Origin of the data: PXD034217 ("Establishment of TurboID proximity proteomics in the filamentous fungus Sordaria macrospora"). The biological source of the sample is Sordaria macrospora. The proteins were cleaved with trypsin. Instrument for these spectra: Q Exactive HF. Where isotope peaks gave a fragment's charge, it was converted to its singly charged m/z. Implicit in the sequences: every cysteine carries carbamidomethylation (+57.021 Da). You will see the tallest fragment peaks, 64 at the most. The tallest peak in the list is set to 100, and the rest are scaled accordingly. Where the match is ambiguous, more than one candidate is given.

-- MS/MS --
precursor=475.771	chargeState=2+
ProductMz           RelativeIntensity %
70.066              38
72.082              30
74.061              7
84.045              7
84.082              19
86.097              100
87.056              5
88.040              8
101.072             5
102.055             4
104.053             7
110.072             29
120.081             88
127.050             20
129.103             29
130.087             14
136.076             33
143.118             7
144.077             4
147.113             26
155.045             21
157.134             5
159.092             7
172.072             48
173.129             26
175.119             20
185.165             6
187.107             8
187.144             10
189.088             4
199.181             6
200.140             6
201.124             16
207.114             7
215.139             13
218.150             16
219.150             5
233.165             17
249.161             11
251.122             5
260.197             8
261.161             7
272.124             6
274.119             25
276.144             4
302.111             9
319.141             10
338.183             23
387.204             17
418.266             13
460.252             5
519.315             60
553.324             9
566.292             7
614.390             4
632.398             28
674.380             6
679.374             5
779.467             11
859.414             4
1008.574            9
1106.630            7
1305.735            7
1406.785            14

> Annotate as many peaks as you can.
mz,ion
74.061,imm T
84.082,imm K-NH3
86.097,imm L/I
87.056,imm N
120.081,imm F
129.103,y1-H2O
130.087,y1-NH3
144.077,a2
147.113,y1
155.045,b2-NH3
172.072,b2
187.144,internal LT-CO
200.140,y2-H2O
201.124,y2-NH3
215.139,internal LT
218.150,y2
233.165,internal FL-CO
261.161,internal FL
302.111,b3-NH3
319.141,b3
418.266,y4
519.315,y5
614.390,y6-H2O
632.398,y6
779.467,y7

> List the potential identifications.
GNFLTLSAK
P(correct): 0.99
Close rivals: n/a

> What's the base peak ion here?
Identity of m/z 86.097: imm L/I - the immonium ion of leucine or isoleucine.